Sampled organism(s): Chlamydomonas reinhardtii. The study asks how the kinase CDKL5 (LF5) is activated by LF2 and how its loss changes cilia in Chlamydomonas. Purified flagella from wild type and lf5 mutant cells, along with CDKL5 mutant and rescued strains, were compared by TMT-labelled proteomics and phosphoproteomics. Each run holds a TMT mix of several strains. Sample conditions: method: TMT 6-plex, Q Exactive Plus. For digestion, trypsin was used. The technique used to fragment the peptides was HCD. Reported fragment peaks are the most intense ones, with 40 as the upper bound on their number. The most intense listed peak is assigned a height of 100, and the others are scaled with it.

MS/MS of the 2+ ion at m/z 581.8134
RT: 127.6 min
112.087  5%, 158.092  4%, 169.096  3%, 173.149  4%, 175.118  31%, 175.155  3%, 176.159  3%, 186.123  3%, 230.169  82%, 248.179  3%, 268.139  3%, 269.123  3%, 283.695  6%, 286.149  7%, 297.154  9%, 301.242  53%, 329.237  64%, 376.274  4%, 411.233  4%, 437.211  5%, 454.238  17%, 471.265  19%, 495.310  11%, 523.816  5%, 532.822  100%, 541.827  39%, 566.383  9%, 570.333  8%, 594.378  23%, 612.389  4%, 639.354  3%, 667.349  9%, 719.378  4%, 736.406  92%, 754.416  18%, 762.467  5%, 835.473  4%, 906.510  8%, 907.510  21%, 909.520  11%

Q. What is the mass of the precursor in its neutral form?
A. 1161.612 Da, where the mass equals 2 times (m/z − 1.00728).

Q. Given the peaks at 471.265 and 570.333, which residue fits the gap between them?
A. For a gap of 99.068, the match is valine (V), with residue mass 99.068.

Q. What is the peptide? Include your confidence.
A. [+229.1629]-VPS[+79.9663]VPAQR - 99%

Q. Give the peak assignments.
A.
Imm-R-NH3: 112.087
y(1)-NH3: 158.092
internal-PA: 169.096
y(1): 175.118
tag ion: 230.169
y(2)-NH3: 286.149
internal-PAQ: 297.154
a(1): 301.242
b(1): 329.237
y(4)-NH3: 454.238
y(4): 471.265
b(3)-H3PO4: 495.310
p-H3PO4++: 532.822
y(5): 570.333
b(4)-H3PO4: 594.378
y(6)-H3PO4: 639.354
y(7)-H3PO4: 736.406
b(6)-H3PO4: 762.467